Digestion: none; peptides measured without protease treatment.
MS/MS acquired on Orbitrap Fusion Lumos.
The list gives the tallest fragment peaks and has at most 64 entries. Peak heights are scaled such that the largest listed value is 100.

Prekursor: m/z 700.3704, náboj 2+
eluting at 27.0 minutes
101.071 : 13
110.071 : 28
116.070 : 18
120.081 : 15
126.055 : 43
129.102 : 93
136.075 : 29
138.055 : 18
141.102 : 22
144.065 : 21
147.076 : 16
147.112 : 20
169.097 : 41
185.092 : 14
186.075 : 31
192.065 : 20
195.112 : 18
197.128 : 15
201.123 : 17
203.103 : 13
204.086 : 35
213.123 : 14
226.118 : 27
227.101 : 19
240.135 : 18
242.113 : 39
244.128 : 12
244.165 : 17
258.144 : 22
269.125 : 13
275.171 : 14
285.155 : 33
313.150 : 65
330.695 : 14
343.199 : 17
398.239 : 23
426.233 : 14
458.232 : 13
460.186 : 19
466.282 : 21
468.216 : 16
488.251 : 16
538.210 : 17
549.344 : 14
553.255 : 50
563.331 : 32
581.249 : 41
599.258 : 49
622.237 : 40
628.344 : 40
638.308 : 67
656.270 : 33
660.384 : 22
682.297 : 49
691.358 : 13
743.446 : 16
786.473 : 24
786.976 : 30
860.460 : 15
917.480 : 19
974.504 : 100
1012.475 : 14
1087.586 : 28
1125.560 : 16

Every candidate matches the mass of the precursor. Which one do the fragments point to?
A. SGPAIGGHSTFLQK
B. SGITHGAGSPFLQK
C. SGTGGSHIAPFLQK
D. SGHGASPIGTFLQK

A = SGPAIGGHSTFLQK. Counting the matched b and y ions gives 12 for A, 6 for B, 5 for C and 5 for D.

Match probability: 99%
Peak assignments: 101.071 is imm. Q, 110.071 is imm. H, 120.081 is imm. F, 129.102 is y(1)-18, 147.112 is y(1), 226.118 is int GPA, 242.113 is b(3), 258.144 is y(2)-17, 275.171 is y(2), 285.155 is a(4), 313.150 is b(4), 398.239 is a(5), 426.233 is b(5), 628.344 is y(12)^2, 691.358 is p-18^2, 860.460 is y(7), 917.480 is y(8), 974.504 is y(9), 1012.475 is b(11), 1087.586 is y(10), 1125.560 is b(12)